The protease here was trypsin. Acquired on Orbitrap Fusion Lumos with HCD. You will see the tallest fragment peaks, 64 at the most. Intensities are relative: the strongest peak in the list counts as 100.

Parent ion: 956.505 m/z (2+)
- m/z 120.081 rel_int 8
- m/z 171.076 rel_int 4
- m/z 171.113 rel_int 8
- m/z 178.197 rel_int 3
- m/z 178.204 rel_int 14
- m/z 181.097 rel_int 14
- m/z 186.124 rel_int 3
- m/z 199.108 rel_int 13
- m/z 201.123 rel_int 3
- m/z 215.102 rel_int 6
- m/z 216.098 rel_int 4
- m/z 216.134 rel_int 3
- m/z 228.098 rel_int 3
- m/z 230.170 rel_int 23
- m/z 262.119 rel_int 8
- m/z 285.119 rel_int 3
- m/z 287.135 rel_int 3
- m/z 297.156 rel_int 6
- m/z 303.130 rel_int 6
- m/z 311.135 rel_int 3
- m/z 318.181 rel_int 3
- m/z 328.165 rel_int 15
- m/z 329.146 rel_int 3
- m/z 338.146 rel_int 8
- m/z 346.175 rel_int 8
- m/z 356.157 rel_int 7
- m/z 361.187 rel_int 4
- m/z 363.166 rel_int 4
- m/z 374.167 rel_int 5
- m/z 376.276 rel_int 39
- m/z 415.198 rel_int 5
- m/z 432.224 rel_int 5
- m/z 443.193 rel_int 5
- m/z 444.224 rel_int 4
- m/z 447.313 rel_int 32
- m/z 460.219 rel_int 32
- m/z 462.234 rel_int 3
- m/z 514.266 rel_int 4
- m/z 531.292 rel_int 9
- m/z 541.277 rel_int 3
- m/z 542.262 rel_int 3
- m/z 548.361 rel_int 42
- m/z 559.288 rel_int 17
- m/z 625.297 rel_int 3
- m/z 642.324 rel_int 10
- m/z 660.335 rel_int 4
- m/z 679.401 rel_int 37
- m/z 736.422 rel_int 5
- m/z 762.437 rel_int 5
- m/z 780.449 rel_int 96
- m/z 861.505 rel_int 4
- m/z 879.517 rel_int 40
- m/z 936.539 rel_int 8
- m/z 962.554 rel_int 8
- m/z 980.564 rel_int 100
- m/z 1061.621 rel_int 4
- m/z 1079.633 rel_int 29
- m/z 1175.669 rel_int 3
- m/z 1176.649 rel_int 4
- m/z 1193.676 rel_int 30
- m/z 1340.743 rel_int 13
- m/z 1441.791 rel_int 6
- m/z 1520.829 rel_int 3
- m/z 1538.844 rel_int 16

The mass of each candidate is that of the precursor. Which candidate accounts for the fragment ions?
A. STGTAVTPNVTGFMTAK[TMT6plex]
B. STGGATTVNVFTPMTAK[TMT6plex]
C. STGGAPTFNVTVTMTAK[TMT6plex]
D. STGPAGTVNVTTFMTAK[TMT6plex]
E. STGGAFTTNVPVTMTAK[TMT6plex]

C, namely STGGAPTFNVTVTMTAK[TMT6plex]. Matched b and y ions per candidate: 4 for A, 7 for B, 14 for C, 6 for D and 9 for E.

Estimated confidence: 0.99
Ion assignments:
120.081  imm. F
171.076  b2-H2O
171.113  int(PT-CO)
181.097  int(PT-H2O)
199.108  int(PT)
201.123  int(VT)
216.098  int(TGG)
228.098  b3-H2O
230.170  intact tag
262.119  int(FN)
285.119  b4-H2O
287.135  int(TGGA)
303.130  b4
346.175  a5
356.157  b5-H2O
361.187  int(FNV)
363.166  int(TFN)
374.167  b5
376.276  y1
447.313  y2
460.219  int(PTFN)
462.234  int(TFNV)
548.361  y3
559.288  int(PTFNV)
660.335  int(PTFNVT)
679.401  y4
762.437  y5-H2O
780.449  y5
861.505  y6-H2O
879.517  y6
962.554  y7-H2O
980.564  y7
1061.621  y8-H2O
1079.633  y8
1175.669  y9-H2O
1176.649  y9-NH3
1193.676  y9
1340.743  y10
1441.791  y11
1520.829  y12-H2O
1538.844  y12